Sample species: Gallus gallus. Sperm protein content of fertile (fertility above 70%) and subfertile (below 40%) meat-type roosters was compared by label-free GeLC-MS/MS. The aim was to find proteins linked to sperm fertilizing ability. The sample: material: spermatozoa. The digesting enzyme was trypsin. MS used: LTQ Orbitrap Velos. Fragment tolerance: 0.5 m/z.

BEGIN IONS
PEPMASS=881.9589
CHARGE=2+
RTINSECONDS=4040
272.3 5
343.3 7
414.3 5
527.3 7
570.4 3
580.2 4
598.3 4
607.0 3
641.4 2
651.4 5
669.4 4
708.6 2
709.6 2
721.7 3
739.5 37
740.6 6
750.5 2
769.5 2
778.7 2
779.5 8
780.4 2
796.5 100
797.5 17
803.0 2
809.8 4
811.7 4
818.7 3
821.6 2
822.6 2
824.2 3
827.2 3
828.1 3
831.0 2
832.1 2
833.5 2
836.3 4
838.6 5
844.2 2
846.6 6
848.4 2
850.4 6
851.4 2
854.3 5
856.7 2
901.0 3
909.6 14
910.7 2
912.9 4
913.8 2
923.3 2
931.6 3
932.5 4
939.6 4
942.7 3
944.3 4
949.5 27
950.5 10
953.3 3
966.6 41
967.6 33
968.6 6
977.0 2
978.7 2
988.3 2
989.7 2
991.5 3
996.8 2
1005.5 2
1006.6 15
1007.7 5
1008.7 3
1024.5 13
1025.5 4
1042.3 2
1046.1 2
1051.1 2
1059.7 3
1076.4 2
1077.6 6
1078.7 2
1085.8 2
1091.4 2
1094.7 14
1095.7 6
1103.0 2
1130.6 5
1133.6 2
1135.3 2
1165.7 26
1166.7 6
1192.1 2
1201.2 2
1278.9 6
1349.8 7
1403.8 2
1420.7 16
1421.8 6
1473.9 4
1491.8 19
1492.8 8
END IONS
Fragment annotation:
mz,ion
272.3,y2+ +PR
343.3,y3+ +A
414.3,y4+ +A
527.3,y5+ +L
739.5,y7+ +PD
796.5,y8+ +G
909.6,y9+ +L
966.6,y10+ +G
1094.7,y11+ +Q
1165.7,y12+ +A
1278.9,y13+ +I
803.0,y15++ +YY
598.3,b5+
669.4,b6+ +A
1024.5,b10+
1349.8,b13+ +PDL
1420.7,b14+ +A
1491.8,b15+ +A
1077.6,y11-NH3+
651.4,b6-H2O+
949.5,b9-H2O+
1006.6,b10-H2O+
1403.8,b14-NH3+
1473.9,b15-H2O+
570.4,a5+
641.4,a6+
769.5,a7+
939.6,a9+
740.6,y7+ M+1
910.7,y9+ M+1
1025.5,b10+ M+1
1078.7,y11-NH3+ M+1
1095.7,y11+ M+1
1166.7,y12+ M+1
1421.8,b14+ M+1
1492.8,b15+ M+1
Peptide: GTYYIAQGLGPDLAAPR (confidence 99%)
Mods: none | Calculated monoisotopic mass: 1761.9050 Da | Intensity explained: 65% | Backbone bonds with an ion: 12 of 16 | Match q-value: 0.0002 | Organism: Gallus gallus | Observed mass: 1761.903 Da | Order not shown by the fragments: G1-T2, P11-D12, P16-R17